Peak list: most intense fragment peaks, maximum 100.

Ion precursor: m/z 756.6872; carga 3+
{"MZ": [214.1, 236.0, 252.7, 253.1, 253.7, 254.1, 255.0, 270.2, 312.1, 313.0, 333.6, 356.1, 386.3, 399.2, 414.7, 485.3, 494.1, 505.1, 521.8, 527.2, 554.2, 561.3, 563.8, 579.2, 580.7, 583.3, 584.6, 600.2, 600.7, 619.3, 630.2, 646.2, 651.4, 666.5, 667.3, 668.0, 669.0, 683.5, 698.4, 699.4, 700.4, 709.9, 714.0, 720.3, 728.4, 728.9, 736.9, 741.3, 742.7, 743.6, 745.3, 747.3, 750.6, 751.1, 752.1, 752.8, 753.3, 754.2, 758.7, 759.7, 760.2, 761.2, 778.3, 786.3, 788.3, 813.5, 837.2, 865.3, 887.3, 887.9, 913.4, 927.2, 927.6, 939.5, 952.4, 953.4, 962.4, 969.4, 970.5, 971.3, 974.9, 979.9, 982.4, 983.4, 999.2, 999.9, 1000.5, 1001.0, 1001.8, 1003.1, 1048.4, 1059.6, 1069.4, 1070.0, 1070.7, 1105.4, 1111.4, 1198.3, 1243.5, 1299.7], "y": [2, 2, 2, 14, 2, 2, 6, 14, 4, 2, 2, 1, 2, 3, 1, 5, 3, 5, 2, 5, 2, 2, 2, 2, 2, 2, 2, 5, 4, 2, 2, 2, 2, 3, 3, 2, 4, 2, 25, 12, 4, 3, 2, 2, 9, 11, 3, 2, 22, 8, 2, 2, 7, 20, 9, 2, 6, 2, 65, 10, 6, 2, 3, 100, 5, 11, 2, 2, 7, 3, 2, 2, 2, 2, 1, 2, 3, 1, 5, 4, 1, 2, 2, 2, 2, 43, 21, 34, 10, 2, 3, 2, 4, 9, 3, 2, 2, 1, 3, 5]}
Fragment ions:
ion	m/z
y5	579.2
y10	1069.4
y12	1299.7
y13++	728.4
y14++	786.3
y18++	999.9
b2	270.2
b6	698.4
b7	813.5
b9	1070.7
b13++	758.7
b16++	927.2
b17++	970.5
y4-NH3	399.2
b2-NH3	253.1
p-H2O+++	751.1
b6 iso1	699.4
Proposed sequence: LRPESDDRTESTQSSYSGPR
How sure: 99%
Competing matches: none close
Calculated monoisotopic mass: 2267.0414 Da
Precursor mass error: -0.7 ppm
Matched intensity: 50%
Bond coverage: 10 of 19
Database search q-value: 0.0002
Neutral mass: 2267.040 Da

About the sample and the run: Organism of origin: Arabidopsis thaliana. Experimental condition: genotype: DCS6 overexpression (YFP tag); treatment: immunoprecipitation bait DCS6 (YFP tag). Proteins were subjected to digestion with trypsin. Precursors were fragmented using HCD; instrument: Orbitrap Fusion. Fragments were measured at unit resolution, so match them within 0.5 m/z.